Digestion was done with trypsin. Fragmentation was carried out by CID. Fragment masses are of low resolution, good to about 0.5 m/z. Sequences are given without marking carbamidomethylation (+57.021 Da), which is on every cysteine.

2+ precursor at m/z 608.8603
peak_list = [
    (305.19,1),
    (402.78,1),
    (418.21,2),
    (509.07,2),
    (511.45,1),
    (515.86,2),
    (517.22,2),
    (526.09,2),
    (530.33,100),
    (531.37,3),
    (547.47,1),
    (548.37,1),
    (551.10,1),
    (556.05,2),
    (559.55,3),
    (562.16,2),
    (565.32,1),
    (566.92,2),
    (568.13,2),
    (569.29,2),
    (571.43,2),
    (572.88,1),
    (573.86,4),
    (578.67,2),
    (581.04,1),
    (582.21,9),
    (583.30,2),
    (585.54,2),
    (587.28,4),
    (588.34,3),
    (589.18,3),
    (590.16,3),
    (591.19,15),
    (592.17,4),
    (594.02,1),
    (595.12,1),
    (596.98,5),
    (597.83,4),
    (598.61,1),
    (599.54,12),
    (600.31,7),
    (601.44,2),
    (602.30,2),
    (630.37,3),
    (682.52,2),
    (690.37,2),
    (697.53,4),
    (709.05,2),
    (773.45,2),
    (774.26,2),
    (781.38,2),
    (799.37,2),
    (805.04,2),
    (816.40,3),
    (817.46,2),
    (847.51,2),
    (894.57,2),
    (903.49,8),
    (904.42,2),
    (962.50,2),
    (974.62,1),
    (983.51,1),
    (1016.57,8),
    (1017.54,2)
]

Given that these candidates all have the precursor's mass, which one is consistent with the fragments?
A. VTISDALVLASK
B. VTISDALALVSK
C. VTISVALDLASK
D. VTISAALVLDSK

Choice A (VTISDALVLASK). Compare the matched b and y ions: 13 for A, 10 for B, 10 for C and 6 for D.

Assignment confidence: 0.99
Labelled peaks: 517.22 is y5, 569.29 is b6-H2O, 587.28 is b6, 599.54 is parent-H2O++, 630.37 is y6, 816.40 is y8, 817.46 is y8 isotope, 903.49 is y9, 904.42 is y9 isotope, 1016.57 is y10, 1017.54 is y10 isotope